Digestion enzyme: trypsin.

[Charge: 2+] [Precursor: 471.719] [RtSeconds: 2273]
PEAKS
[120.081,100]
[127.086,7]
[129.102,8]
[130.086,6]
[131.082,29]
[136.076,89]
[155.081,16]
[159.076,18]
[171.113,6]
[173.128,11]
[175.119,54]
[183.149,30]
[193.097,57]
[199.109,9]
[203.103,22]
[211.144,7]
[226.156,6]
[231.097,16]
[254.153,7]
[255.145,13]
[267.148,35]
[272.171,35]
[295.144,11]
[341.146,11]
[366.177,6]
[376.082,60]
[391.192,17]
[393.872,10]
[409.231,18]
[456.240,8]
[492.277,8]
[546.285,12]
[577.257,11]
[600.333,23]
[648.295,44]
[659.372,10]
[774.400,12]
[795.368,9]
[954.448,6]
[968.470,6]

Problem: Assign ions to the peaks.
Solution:
120.081 → imm F
175.119 → y1
267.148 → a2
295.144 → b2
366.177 → b3
391.192 → y3
577.257 → y5
648.295 → y6
795.368 → y7

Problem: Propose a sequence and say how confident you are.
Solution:
- FFAADTDR [confident]

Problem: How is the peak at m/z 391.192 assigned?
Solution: That peak, m/z 391.192, is y3: the last 3 residues (TDR), charge 1+.

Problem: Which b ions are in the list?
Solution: b2 and b3.

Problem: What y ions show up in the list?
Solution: y1, y3, y5, y6 and y7.